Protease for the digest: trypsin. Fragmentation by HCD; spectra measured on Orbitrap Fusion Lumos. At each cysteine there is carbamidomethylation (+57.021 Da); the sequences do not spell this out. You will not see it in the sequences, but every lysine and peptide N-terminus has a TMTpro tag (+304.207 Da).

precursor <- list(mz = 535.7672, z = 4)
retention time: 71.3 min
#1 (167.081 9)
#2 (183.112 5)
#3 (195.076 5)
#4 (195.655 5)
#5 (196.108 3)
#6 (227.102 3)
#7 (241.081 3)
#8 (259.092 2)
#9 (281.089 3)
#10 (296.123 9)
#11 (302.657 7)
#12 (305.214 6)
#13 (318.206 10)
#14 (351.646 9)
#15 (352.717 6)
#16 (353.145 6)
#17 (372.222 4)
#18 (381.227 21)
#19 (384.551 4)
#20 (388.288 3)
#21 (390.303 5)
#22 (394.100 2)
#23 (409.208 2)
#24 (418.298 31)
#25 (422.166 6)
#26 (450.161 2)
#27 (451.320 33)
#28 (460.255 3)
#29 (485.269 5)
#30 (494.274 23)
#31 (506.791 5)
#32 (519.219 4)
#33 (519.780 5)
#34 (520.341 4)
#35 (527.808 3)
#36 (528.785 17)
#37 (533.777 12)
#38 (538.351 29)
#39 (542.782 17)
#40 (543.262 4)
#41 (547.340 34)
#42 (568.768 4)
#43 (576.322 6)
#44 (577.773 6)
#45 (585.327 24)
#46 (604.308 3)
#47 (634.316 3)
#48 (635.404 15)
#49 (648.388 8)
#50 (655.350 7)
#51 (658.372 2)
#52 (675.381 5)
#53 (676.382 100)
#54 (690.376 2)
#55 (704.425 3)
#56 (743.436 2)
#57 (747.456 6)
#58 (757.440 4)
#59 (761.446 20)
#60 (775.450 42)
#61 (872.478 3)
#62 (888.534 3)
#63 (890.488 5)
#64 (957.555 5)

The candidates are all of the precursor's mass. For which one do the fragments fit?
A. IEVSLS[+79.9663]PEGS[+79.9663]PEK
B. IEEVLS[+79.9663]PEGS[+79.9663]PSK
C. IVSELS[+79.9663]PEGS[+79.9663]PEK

The answer is IEEVLS[+79.9663]PEGS[+79.9663]PSK, option B.

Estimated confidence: 99%
Ions assigned:
internal PE: 227.10
internal EE-H2O: 241.08
internal EE: 259.09
internal LS[+79.9663]: 281.09
cleaved tag: 305.21
y3²⁺: 318.21
y4-H3PO4²⁺: 352.72
y5-H3PO4²⁺: 381.23
a1: 390.30
internal S[+79.9663]PE: 394.10
b1: 418.30
y1: 451.32
y7-H3PO4²⁺: 494.27
y2-H2O: 520.34
y2: 538.35
y7²⁺: 543.26
b2: 547.34
y8-H3PO4²⁺: 577.77
y9-H3PO4²⁺: 634.32
y3: 635.40
a3: 648.39
b3-H2O: 658.37
b3: 676.38
y4-H3PO4: 704.43
a4: 747.46
b4-H2O: 757.44
y5-H3PO4: 761.45
b4: 775.45
b5: 888.53
y6-H3PO4: 890.49
b6-H3PO4: 957.56